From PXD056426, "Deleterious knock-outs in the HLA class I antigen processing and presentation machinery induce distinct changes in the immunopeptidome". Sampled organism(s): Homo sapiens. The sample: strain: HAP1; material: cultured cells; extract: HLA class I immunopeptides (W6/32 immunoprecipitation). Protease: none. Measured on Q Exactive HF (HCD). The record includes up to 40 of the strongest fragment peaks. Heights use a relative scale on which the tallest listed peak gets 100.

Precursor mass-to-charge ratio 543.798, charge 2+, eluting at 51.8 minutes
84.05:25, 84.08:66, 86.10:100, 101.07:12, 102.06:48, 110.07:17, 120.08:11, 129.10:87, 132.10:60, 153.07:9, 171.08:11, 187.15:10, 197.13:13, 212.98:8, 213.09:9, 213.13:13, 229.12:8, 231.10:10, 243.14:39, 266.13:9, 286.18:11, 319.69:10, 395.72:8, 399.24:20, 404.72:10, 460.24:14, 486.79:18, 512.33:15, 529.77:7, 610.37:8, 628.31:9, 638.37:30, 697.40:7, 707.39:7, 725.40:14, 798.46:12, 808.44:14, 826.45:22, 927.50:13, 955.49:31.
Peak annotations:
y1: 132.10
b2: 243.14
b3: 399.24
b6: 697.40
b7: 826.45
b8: 955.49
b7-H2O: 808.44
b7-H2O 2+: 404.72
a1: 102.06
a7: 798.46
a8: 927.50
imm. E-H2O: 84.05
imm. L/I: 86.10
imm. Q: 101.07
Rank 1: ELRIQGEEI (near certain)
Mods: none | Elemental formula: C46H79N13O17 | Calculated monoisotopic mass: 1085.5717 Da | Bonds covered: 5 of 8 | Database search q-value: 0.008 | Protein match: Basement membrane-specific heparan sulfate proteoglycan core protein (HSPG2, P98160) | Protein positions: 3822-3830 | Species: Homo sapiens | Observed mass: 1085.581 Da | Residues the ladder does not order: E1-L2, I4-G6